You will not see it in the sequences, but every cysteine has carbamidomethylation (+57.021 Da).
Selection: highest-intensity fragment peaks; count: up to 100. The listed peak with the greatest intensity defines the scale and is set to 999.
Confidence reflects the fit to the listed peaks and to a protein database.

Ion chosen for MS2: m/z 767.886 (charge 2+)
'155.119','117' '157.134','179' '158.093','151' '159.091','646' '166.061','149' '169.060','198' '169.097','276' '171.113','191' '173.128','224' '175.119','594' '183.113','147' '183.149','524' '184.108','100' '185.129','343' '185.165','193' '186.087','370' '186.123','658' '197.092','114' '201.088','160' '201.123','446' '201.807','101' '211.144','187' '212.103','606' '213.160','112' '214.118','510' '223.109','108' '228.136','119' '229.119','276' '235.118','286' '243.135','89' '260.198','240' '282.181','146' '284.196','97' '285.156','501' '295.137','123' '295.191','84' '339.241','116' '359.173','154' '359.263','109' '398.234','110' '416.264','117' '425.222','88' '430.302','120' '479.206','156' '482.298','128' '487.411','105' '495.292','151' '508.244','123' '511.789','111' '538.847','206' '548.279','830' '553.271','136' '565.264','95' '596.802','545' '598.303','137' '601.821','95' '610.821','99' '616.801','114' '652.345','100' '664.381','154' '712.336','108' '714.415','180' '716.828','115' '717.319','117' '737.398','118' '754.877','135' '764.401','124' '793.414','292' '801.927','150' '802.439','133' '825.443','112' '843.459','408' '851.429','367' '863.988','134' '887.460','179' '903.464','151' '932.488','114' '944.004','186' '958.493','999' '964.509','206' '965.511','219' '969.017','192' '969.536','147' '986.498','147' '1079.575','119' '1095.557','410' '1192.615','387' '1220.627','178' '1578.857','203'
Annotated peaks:
y(1) 175.12
y(4) 416.26
y(7) 714.42
y(8) 843.46
y(9) 958.49
y(10) 1095.56
y(10)(2+) 548.28
y(11) 1192.62
y(11)(2+) 596.80
b(2) 229.12
y(1)-17 158.09
y(8)-18 825.44
a(2) 201.12
Sequence: LDNPHDEANIAAVR
Reliability: 0.99
Modified residues: none
Formula: C64H103N21O23
Matched intensity: 28%
Taxon: Cupriavidus metallidurans
Neutral mass: 1533.757 Da

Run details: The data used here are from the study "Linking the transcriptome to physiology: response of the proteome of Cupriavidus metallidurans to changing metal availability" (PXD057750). Sample source (organism): Cupriavidus metallidurans CH34. Experimental condition: medium: Tris-buffered mineral salt medium with sodium gluconate. Proteolytic enzyme: trypsin. Which instrument and fragmentation? Orbitrap Exploris 480 and HCD.